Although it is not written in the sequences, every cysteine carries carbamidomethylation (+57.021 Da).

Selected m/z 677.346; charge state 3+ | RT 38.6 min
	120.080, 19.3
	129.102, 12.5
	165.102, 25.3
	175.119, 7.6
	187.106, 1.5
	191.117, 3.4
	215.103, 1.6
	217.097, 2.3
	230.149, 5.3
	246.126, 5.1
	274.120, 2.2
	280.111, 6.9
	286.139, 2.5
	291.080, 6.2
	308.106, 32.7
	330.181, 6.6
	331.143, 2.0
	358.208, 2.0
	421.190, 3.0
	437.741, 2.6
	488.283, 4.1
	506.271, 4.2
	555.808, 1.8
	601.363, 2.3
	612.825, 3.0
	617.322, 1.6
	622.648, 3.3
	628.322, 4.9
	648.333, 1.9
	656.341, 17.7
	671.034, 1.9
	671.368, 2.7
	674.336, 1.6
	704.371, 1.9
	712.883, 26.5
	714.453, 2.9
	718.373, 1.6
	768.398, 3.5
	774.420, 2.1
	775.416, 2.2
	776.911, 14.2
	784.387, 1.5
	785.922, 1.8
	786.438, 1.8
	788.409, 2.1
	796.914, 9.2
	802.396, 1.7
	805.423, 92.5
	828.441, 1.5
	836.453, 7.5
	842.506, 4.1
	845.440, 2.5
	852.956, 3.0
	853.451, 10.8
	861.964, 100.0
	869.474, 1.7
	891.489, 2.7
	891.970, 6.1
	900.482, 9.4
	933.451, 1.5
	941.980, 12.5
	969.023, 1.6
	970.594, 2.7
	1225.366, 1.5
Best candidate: FCLGQLSNVHRTEAIER
Estimated confidence: confident, 99%
Calculated mass: 2029.0163 Da | Bond coverage: 14 of 16 | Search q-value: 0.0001 | Protein: Mothers against decapentaplegic homolog 4 (SMAD4, Q13485) | Residues: 362-378 | Neutral mass: 2029.016 Da | Order not shown by the fragments: A14-E16
Explained peaks: [(120.080, "imm(F)"), (175.119, "y1"), (246.126, "internal CL-CO"), (274.120, "internal CL"), (280.111, "a2"), (308.106, "b2"), (331.143, "internal CLG"), (421.190, "b3"), (437.741, "y7++"), (488.283, "y4"), (506.271, "y8++"), (555.808, "y9++"), (612.825, "y10++"), (617.322, "y5"), (628.322, "y16+++"), (656.341, "y11++"), (704.371, "y12-NH3++"), (712.883, "y12++"), (718.373, "y6"), (768.398, "y13-NH3++"), (776.911, "y13++"), (796.914, "y14-NH3++"), (805.423, "y14++"), (852.956, "y15-H2O++"), (853.451, "y15-NH3++"), (861.964, "y15++"), (941.980, "y16++")]

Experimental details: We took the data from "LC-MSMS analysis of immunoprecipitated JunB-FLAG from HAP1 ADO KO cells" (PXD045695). Origin (species): Homo sapiens. The sample: strain: HAP1; material: cells; genotype: ADO knockout, transfected with JUNB-FLAG plasmid; health: chronic myelogenous leukemia derived cell line; treatment: non-targeting control siRNA; dose: 25 nM siRNA; medium: IMDM; extract: JUNB-FLAG immunoprecipitation (Flag-Trap), Arg-C digest. MS instrument: Orbitrap Eclipse | fragmentation: HCD.